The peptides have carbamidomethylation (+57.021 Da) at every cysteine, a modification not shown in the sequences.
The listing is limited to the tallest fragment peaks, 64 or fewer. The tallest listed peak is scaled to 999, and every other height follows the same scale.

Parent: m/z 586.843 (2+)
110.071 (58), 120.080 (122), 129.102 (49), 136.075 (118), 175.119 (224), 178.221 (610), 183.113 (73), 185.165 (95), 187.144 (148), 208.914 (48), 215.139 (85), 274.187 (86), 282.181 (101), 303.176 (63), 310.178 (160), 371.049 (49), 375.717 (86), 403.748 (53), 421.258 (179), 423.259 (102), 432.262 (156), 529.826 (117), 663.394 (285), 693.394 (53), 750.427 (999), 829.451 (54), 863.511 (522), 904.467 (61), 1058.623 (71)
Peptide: [Gln->pyro-Glu]-QVVLSK[GG]FVR, 0.99
Modified residues: cyclisation to pyroglutamate on the N-terminus and a diglycine remnant of ubiquitin on K6 | Chemical formula: C54H89N15O14 | Calculated mass: 1171.6713 Da | Explained intensity: 64% | Bond coverage: 6 of 8 | From protein: Nuclear pore complex protein Nup205 (NUP205, Q92621) | Observed mass: 1171.671 Da | Stretches of unproven order: Q1-V3
Ions assigned: {"750.427": "y5", "863.511": "y6", "663.394": "y4", "175.119": "y1", "421.258": "y3", "310.178": "b3", "432.262": "y6++", "120.080": "immonium F", "423.259": "b4", "282.181": "a3", "274.187": "y2", "375.717": "y5++", "183.113": "a2"}

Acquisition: The material is from Homo sapiens. Experimental condition: strain: HEK293T; material: cells; genotype: mysterin RZ finger mutant (H4509A) overexpression; extract: K-ε-GG ubiquitin remnant peptide enrichment. The protease used was trypsin. MS instrument: Orbitrap Fusion Lumos | fragmentation: HCD.